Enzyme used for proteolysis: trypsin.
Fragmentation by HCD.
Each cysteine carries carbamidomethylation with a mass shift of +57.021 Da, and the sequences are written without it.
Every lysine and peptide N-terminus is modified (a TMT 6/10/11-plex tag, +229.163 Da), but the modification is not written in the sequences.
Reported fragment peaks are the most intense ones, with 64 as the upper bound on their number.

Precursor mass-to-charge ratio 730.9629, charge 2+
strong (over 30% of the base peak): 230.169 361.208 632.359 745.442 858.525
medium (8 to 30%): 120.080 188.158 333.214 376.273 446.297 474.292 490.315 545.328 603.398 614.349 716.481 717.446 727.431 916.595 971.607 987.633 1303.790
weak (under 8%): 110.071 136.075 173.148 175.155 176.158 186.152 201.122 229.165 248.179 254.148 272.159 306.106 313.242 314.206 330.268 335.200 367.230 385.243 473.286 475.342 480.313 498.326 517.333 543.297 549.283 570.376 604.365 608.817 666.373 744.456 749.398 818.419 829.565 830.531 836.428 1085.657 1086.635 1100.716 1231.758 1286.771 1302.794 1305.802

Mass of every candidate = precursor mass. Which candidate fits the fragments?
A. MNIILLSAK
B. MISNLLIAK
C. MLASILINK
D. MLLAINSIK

(C)
Match counts for b and y ions: 4 for A, 6 for B, 16 for C and 6 for D.

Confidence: high, 99%
Fragment annotation:
SI internal 201.122
tag ion 230.169
LAS-H2O internal 254.148
LAS internal 272.159
SIL internal 314.206
a1 333.214
b1 361.208
y1 376.273
LASI internal 385.243
a2 446.297
y2-NH3 473.286
b2 474.292
y2 490.315
a3 517.333
b3 545.328
y3 603.398
a4 604.365
b4-H2O 614.349
b4 632.359
y4 716.481
a5 717.446
b5-H2O 727.431
b5 745.442
y5 829.565
a6 830.531
b6 858.525
y6 916.595
b7 971.607
y7 987.633
b8 1085.657
y8 1100.716